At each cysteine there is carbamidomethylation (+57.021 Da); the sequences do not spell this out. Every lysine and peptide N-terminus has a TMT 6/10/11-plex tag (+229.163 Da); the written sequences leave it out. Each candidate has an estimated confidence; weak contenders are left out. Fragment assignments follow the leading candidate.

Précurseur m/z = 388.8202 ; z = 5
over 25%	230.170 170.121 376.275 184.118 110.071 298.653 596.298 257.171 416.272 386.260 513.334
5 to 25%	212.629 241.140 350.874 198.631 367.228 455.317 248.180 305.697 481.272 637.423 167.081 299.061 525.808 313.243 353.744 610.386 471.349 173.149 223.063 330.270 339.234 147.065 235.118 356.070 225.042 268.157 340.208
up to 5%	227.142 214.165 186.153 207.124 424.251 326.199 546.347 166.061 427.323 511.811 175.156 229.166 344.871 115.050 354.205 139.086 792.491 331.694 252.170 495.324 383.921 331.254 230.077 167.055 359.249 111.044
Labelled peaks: 110.071 immonium H, 115.050 internal GG, 184.118 b1 2+, 207.124 internal PH-CO, 212.629 b2 2+, 230.077 internal GGD, 230.170 tag ion, 235.118 internal PH, 241.140 b3 2+, 257.171 y2 2+, 298.653 b4 2+, 305.697 y3 2+, 339.234 a1, 340.208 y4-H3PO4 2+, 350.874 b6 3+, 359.249 y1-NH3, 367.228 b1, 376.275 y1, 424.251 b2, 427.323 internal PK-CO, 455.317 internal PK, 471.349 internal KL, 481.272 b3, 495.324 y2-H2O, 513.334 y2, 525.808 b6 2+, 596.298 b4, 610.386 y3, 792.491 y5-H3PO4
What it could be:
#1 HGGDPKLS(+79.97)PHK | firm, 99%
Formula: C75[13C]12H142N20[15N]3O24P
Monoisotopic mass: 1939.0649 Da
Mass error: -0.2 ppm
Matched intensity: 64%
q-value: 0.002
Protein's organism: Homo sapiens
Cleavage: one end was not made by the enzyme
Residues whose order the peaks leave open: P5-K6, L7-S8

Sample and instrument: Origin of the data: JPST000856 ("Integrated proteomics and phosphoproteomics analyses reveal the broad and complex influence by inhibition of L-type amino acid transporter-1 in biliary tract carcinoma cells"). Sample species: Homo sapiens. Sample conditions: strain: HuCCT1; material: biliary tract cancer cells; extract: IMAC phosphopeptide enrichment. Proteins were proteolysed with trypsin. Data were collected on Q Exactive.